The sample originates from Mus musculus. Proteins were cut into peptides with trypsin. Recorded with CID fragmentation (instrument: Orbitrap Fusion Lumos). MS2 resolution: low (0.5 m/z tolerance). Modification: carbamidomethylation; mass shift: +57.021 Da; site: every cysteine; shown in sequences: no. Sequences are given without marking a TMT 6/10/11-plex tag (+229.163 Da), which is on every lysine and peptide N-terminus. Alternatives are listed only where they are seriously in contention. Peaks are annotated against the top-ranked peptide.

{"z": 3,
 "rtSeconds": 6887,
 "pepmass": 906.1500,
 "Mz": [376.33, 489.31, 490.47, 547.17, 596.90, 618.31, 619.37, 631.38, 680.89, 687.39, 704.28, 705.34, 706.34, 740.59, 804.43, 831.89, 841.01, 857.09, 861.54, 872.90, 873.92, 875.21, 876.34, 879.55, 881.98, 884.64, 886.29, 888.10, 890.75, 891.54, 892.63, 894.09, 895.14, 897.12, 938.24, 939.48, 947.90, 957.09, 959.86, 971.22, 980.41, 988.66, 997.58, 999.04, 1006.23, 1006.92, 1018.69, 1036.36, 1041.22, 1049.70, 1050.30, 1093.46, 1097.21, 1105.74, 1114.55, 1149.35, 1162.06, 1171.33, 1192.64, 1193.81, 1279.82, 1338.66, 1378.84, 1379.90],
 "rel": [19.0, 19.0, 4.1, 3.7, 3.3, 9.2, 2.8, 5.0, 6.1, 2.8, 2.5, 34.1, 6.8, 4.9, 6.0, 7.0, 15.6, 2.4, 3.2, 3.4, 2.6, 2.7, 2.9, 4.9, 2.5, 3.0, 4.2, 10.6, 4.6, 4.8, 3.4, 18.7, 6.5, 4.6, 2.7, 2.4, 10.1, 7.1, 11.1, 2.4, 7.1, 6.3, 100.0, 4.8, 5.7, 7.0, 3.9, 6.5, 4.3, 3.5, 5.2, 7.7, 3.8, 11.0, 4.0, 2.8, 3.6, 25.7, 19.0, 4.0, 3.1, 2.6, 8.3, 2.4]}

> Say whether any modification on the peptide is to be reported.
Yes, the peptide bears oxidation on M1.

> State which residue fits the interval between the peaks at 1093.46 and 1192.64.
Gap: 99.18 | Match: valine (V) | Residue mass: 99.07

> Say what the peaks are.
y1 376.33; y2 489.31; y2 M+1 490.47; b3 547.17; y3 618.31; y4-H2O 687.39; y4 705.34; y4 M+1 706.34; y5 804.43; b14-H2O++ 831.89; b14++ 841.01; b16-H2O++ 947.90; b16++ 957.09; b7 980.41; b17-H2O++ 997.58; b8 1093.46; b19-H2O++ or y19-NH3++ 1105.74; b20++ 1171.33; b9 1192.64; b9 M+1 1193.81; y10 1338.66; b11 1378.84; b11 M+1 1379.90

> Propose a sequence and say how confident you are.
M[Oxidation]LGGNDFLVSVTNSMTVSELK (confidence 0.99)